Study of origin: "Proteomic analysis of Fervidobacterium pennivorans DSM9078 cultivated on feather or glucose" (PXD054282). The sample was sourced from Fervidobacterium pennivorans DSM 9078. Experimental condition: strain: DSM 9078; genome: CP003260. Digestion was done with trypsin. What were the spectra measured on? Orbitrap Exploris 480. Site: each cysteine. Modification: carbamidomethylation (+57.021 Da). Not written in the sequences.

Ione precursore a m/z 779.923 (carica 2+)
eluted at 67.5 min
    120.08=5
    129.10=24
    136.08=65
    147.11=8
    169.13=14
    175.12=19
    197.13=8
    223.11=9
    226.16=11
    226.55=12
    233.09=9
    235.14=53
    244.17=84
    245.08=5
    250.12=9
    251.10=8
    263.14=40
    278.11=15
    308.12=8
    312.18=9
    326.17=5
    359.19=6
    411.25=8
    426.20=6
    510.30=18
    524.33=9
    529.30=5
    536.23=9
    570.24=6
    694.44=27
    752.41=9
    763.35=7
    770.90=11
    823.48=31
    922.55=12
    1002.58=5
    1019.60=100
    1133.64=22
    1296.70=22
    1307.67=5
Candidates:
#1 YVYNPVEGIIVHR (secure, 99%)
Modifications: none | Calculated monoisotopic mass: 1557.8304 Da | Matched intensity: 67% | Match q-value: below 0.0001 | From protein: Alanine--tRNA ligase (alaS, H9U9P0) | Precursor neutral mass: 1557.831 Da | Residues the ladder does not order: Y1-V2, G8-I9
Marked peaks: [(175.12, "y(1)"), (312.18, "y(2)"), (411.25, "y(3)"), (524.33, "y(4)"), (694.44, "y(6)"), (823.48, "y(7)"), (922.55, "y(8)"), (1019.60, "y(9)"), (510.30, "y(9)²⁺"), (1133.64, "y(10)"), (1296.70, "y(11)"), (263.14, "b(2)"), (426.20, "b(3)"), (1002.58, "y(9)-NH3"), (235.14, "a(2)"), (169.13, "PV-CO internal"), (197.13, "PV internal"), (250.12, "YN-CO internal"), (278.11, "YN internal"), (326.17, "PVE internal"), (136.08, "immonium Y")]